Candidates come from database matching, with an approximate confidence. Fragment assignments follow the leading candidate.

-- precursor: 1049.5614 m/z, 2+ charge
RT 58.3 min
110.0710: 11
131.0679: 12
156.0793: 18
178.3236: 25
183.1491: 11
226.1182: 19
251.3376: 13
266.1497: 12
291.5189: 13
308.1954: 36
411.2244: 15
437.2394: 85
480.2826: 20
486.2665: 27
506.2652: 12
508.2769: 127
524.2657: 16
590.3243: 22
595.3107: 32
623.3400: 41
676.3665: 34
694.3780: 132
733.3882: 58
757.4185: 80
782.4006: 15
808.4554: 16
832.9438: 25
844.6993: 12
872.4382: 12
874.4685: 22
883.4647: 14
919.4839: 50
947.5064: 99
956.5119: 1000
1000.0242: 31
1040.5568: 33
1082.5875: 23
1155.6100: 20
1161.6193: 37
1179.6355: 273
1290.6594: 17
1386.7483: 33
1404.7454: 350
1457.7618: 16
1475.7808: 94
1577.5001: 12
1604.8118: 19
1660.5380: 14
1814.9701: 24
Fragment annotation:
mz,ion
110.0710,immonium H
226.1182,PQ internal
266.1497,b3-H2O
308.1954,PPL internal
411.2244,PLEA internal
437.2394,PPLE internal
486.2665,y4
508.2769,PPLEA internal
590.3243,y11(2+)
623.3400,b6
676.3665,b7-H2O
694.3780,b7
757.4185,y7
872.4382,y8
919.4839,b9
947.5064,y18-H2O(2+)
956.5119,y18(2+)
1000.0242,y19(2+)
1040.5568,p-H2O(2+)
1082.5875,y10
1161.6193,y11-H2O
1179.6355,y11
1290.6594,y12-NH3
1386.7483,y13-H2O
1404.7454,y13
1457.7618,y14-H2O
1475.7808,y14
1604.8118,y15
1814.9701,y17
Putative IDs:
#1 VSPPLEAPQPPIDGTLHTTK (confidence 0.99)
Elemental formula: C94H152N24O30
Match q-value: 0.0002
Precursor neutral mass: 2097.108 Da
Order taken from the database: P4-L5, P8-Q9, P11-I12, G14-L16, H17-K20

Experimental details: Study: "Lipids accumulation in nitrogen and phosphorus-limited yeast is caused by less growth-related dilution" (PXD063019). Species listed for the study: Yarrowia lipolytica and Rhodotorula toruloides. Experimental condition: strain: IFO0880; material: cells; method: label-free data-dependent acquisition, Orbitrap Fusion Lumos. Digestion protease: trypsin. Precursor fragmentation: HCD.